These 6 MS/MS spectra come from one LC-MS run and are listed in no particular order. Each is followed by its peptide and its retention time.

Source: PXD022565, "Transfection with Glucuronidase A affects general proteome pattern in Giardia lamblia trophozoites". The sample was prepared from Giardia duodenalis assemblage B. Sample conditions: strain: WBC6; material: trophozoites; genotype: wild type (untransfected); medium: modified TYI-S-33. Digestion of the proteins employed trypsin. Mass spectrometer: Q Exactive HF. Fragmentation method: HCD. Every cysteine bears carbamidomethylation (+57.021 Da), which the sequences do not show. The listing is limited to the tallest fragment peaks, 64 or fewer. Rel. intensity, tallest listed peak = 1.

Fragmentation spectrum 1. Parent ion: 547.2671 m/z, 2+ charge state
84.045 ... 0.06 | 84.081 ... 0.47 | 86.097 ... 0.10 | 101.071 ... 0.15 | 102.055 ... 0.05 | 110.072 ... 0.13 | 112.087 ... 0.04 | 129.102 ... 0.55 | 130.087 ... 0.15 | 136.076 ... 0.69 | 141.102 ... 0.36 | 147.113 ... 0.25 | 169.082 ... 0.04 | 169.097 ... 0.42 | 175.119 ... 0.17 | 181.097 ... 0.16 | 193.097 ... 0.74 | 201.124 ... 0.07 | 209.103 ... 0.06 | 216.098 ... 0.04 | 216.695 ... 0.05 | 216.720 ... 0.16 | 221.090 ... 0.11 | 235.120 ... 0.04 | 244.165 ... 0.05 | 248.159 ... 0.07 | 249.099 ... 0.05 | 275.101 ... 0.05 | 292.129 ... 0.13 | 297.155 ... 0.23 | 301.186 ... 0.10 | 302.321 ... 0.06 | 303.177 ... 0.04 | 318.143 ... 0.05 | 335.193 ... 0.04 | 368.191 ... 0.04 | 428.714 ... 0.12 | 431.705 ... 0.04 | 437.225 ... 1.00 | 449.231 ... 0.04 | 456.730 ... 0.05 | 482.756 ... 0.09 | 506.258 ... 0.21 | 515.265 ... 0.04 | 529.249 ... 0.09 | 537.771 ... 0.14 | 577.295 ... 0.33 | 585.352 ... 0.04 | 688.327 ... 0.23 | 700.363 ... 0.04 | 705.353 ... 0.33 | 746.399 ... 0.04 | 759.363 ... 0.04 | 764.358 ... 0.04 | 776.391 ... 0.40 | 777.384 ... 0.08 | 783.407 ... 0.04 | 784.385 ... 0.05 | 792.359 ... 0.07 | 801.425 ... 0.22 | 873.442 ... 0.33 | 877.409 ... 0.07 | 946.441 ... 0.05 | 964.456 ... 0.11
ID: GYPAQAGNSTK (prob. 0.99)
Ions assigned: y1 = 147.11; y2 = 248.16; y3 = 335.19; y4 = 449.23; y5 = 506.26; y6 = 577.30; y7 = 705.35; y8 = 776.39; y9 = 873.44; y9²⁺ = 437.23; b2 = 221.09; b3 = 318.14; y1-H2O = 129.10; y1-NH3 = 130.09; y7-NH3 = 688.33; y8-NH3 = 759.36; y9-NH3²⁺ = 428.71; a2 = 193.10; internal-PA-CO = 141.10; internal-PA = 169.10; internal-PAQ = 297.16; internal-PAQA = 368.19; immonium Q-NH3 = 84.05; immonium K-NH3 = 84.08; immonium Q = 101.07; immonium Y = 136.08
Eluted at 12.8 min

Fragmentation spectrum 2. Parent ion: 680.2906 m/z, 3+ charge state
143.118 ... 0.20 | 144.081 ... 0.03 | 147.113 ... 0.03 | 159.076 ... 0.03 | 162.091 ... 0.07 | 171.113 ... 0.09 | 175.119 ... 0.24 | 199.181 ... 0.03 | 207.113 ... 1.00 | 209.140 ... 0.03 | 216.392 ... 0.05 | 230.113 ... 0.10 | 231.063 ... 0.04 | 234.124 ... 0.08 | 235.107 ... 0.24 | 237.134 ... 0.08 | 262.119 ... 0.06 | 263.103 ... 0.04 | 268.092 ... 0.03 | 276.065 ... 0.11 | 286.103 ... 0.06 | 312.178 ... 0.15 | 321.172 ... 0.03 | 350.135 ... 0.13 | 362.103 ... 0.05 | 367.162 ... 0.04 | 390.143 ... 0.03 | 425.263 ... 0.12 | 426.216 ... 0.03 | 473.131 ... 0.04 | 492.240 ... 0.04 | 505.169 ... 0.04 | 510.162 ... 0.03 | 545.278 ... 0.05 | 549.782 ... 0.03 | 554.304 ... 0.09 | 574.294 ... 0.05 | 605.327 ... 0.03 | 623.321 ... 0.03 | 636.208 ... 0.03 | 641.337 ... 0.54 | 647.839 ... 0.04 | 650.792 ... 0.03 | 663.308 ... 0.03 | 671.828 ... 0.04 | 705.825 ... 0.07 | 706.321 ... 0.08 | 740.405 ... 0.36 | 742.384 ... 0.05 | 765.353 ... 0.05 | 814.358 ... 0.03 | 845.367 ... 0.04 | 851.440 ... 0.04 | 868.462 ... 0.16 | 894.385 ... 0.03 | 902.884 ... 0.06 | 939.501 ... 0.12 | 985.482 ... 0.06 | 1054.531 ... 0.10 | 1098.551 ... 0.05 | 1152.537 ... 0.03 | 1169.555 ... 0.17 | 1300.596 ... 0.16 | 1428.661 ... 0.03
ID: SFDCTQMDDAQVSEIHR (prob. 0.99)
Ions assigned: y1 = 175.12; y2 = 312.18; y3 = 425.26; y4 = 554.30; y5 = 641.34; y5²⁺ = 321.17; y6 = 740.41; y7 = 868.46; y8 = 939.50; y9 = 1054.53; y10 = 1169.56; y11 = 1300.60; y12 = 1428.66; y13²⁺ = 765.35; y14²⁺ = 845.37; y15²⁺ = 902.88; b2 = 235.11; b3 = 350.14; b4 = 510.16; y5-H2O = 623.32; y7-NH3 = 851.44; y10-NH3 = 1152.54; y12-H2O²⁺ = 705.83; y12-NH3²⁺ = 706.32; a2 = 207.11; internal-TQ = 230.11; internal-DD = 231.06; internal-FD = 263.10; internal-DC = 276.07; internal-MDD = 362.10; internal-CTQ = 390.14; internal-DCTQ = 505.17
Eluted at 29.3 min

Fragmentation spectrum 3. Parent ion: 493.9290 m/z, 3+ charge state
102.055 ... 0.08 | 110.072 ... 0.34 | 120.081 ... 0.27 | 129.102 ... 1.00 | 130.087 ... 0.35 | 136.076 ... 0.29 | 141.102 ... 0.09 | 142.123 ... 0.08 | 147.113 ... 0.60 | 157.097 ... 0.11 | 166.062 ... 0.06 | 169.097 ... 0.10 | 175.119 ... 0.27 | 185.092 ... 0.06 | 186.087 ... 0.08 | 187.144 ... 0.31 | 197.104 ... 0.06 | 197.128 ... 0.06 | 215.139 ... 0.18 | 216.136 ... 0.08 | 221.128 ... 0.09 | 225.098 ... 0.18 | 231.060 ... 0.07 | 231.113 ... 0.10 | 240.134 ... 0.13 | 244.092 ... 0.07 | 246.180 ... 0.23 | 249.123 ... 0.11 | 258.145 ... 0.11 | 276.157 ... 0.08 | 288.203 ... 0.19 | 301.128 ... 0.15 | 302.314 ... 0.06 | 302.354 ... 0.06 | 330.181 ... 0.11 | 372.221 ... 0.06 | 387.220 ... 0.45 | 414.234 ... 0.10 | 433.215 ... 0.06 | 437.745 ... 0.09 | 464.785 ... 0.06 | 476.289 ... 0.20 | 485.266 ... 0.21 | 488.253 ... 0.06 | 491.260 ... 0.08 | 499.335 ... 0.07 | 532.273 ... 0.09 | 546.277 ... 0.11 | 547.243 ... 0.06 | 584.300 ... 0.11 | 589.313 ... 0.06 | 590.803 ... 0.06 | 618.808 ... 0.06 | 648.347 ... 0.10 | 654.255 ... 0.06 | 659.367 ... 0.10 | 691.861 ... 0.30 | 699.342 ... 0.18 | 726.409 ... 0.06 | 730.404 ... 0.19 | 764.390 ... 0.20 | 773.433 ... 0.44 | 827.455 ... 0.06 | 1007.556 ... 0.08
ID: PSKCPLRDHIEK (prob. 0.99)
Ions assigned: y1 = 147.11; y2 = 276.16; y8 = 1007.56; y9²⁺ = 584.30; y10²⁺ = 648.35; y11²⁺ = 691.86; b2 = 185.09; b3²⁺ = 157.10; b9²⁺ = 546.28; y1-H2O = 129.10; y1-NH3 = 130.09; y2-H2O = 258.15; parent-NH3³⁺ = 488.25; immonium E = 102.06; immonium H = 110.07
Eluted at 14.7 min

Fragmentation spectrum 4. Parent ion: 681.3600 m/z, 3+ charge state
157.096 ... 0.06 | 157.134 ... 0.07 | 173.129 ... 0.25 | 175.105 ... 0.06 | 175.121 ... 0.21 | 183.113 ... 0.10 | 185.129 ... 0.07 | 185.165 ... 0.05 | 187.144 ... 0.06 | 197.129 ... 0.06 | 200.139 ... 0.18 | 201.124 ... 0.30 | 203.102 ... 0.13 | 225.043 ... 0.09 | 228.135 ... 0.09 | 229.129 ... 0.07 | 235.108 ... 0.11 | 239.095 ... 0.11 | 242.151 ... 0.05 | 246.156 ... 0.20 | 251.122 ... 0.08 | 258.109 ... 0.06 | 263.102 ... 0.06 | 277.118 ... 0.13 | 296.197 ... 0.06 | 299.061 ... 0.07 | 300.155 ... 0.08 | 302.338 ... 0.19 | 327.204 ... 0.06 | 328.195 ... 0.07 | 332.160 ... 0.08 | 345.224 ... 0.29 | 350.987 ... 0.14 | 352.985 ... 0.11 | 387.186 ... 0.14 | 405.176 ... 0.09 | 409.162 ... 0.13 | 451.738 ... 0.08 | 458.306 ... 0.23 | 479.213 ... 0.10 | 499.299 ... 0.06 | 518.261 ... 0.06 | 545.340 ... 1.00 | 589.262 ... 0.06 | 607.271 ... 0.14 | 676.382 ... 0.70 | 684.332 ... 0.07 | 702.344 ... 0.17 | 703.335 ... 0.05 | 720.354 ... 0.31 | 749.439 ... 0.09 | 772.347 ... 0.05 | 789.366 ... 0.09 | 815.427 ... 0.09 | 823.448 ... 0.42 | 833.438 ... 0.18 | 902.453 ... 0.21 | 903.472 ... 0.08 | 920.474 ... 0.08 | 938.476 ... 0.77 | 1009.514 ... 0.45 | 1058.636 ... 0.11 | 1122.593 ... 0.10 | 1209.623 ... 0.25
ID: TTFEQLISLADFMSLVAR (prob. 0.99)
Ions assigned: y1 = 175.12; y2 = 246.16; y3 = 345.22; y4 = 458.31; y5 = 545.34; y6 = 676.38; y7 = 823.45; y8 = 938.48; y9 = 1009.51; y10 = 1122.59; y11 = 1209.62; b2 = 203.10; b4 = 479.21; b5 = 607.27; b6 = 720.35; b7 = 833.44; b8 = 920.47; y2-NH3 = 229.13; y3-NH3 = 328.20; b3-H2O = 332.16; b5-H2O = 589.26; b6-H2O = 702.34; b6-NH3 = 703.34; b7-H2O = 815.43; b8-H2O = 902.45; a2 = 175.11; internal-LA-CO = 157.13; internal-IS-CO = 173.13; internal-IS-H2O = 183.11; internal-LA = 185.13; internal-IS = 201.12; internal-DF-CO = 235.11; internal-QL = 242.15; internal-EQ = 258.11; internal-DF = 263.10; internal-FE = 277.12; internal-LAD = 300.16; internal-SLAD = 387.19; internal-FEQ = 405.18; internal-FEQL = 518.26
Eluted at 70.4 min

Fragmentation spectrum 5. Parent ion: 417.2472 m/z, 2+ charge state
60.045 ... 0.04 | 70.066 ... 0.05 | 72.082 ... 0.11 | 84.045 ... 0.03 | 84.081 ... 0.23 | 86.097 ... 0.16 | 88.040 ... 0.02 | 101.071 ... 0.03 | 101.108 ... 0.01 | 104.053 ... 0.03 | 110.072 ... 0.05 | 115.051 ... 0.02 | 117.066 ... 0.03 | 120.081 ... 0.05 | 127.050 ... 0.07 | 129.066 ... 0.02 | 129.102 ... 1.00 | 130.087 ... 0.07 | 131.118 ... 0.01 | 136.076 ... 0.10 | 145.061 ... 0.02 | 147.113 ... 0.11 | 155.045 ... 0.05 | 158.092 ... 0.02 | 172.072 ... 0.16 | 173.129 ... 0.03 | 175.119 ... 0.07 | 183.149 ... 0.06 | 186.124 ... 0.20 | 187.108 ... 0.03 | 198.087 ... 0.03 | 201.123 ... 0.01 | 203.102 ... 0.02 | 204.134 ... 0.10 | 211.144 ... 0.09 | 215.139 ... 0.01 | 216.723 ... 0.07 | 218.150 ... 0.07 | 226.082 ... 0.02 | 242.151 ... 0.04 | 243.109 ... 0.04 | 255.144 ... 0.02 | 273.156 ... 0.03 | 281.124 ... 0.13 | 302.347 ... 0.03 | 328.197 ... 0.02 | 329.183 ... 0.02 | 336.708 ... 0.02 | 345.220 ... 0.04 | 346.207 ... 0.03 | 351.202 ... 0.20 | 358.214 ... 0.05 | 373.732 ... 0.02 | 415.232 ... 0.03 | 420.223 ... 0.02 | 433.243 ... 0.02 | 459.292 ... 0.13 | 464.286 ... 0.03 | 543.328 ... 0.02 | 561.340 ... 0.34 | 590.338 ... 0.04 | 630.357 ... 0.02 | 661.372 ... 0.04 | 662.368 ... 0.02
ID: SGKPIFGK (prob. 0.99)
Ions assigned: y1 = 147.11; y2 = 204.13; y3 = 351.20; y4 = 464.29; y5 = 561.34; y6²⁺ = 345.22; y7²⁺ = 373.73; b2 = 145.06; b3 = 273.16; b5²⁺ = 242.15; b6 = 630.36; y1-H2O = 129.10; y1-NH3 = 130.09; y2-H2O = 186.12; y2-NH3 = 187.11; y6-NH3²⁺ = 336.71; b2-H2O = 127.05; b3-H2O = 255.14; a1 = 60.05; a2 = 117.07; internal-PIF = 358.21; internal-PIFG = 415.23; immonium P = 70.07; immonium K-NH3 = 84.08; immonium L/I = 86.10; immonium K = 101.11; immonium F = 120.08
Eluted at 15.3 min

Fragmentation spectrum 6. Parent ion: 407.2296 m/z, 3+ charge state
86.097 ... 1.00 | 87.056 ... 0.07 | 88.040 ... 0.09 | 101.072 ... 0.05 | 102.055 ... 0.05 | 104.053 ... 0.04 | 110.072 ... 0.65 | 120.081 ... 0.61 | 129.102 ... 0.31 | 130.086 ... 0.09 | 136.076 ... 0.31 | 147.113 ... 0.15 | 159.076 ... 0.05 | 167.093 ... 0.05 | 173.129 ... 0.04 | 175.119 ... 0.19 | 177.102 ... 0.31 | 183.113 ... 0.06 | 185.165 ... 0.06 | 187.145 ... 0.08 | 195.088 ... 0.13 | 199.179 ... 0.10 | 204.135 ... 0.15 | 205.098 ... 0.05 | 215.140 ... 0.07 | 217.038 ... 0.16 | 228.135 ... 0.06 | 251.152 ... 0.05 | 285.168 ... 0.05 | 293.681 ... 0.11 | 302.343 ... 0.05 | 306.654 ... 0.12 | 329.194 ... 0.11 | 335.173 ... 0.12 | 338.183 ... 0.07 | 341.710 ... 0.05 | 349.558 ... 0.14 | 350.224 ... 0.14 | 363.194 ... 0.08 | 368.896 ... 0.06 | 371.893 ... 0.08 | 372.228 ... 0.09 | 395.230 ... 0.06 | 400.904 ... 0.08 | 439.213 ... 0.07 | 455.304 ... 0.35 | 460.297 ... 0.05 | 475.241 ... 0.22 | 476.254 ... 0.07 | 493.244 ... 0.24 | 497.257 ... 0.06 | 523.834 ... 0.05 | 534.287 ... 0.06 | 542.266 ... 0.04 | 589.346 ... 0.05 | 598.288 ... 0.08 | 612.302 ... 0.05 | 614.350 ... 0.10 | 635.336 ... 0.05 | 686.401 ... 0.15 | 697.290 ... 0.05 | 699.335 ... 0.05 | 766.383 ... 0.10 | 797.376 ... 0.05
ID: KKDELISAMGK (prob. 0.99)
Ions assigned: y1 = 147.11; y2 = 204.14; y3 = 335.17; y5 = 493.24; b2²⁺ = 129.10; b3 = 372.23; b5 = 614.35; y1-NH3 = 130.09; immonium L/I = 86.10; immonium D = 88.04; immonium E = 102.06; immonium M = 104.05
Eluted at 19.2 min